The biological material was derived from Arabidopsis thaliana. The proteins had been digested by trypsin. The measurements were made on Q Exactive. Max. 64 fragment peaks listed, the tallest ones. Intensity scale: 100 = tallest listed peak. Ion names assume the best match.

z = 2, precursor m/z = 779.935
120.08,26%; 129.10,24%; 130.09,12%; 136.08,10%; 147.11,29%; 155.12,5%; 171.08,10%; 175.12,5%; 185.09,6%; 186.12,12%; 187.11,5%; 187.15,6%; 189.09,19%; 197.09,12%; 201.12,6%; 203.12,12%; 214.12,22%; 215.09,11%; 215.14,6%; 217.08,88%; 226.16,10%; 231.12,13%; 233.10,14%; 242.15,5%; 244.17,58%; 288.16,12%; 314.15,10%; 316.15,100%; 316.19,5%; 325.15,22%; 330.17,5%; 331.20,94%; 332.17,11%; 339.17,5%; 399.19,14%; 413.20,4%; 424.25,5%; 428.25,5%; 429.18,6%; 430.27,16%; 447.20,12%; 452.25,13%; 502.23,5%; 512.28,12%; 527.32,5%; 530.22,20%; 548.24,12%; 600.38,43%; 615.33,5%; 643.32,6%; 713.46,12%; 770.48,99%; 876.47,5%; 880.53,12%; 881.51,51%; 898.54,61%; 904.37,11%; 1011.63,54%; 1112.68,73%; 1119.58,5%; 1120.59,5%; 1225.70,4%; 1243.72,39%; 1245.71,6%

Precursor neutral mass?
(m/z − 1.00728) × 2 = 1557.855 Da.

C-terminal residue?
Lysine, K.

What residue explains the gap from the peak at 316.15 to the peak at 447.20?
Gap of 131.05 observed, consistent with residue mass 131.04 for methionine (M).

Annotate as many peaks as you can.
129.10: y1-H2O | 130.09: y1-NH3 | 147.11: y1 | 185.09: internal SP | 187.11: internal VS | 187.15: internal TL-CO | 189.09: a2 | 203.12: internal VM-CO | 215.09: internal MT-H2O | 215.14: internal TL | 217.08: b2 | 226.16: y2-H2O | 231.12: internal VM | 233.10: internal MT | 242.15: internal LQ | 244.17: y2 | 288.16: a3 | 314.15: internal VMT-H2O | 316.15: b3 | 331.20: y3 | 332.17: internal VMT | 429.18: b4-H2O | 430.27: y4 | 447.20: b4 | 548.24: b5 | 600.38: y6 | 643.32: b6-H2O | 713.46: y7 | 770.48: y8 | 880.53: y9-H2O | 881.51: y9-NH3 | 898.54: y9 | 1011.63: y10 | 1112.68: y11 | 1225.70: y12-H2O | 1243.72: y12

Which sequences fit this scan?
{"TDVMTLQGLGLVSPK": "99%"}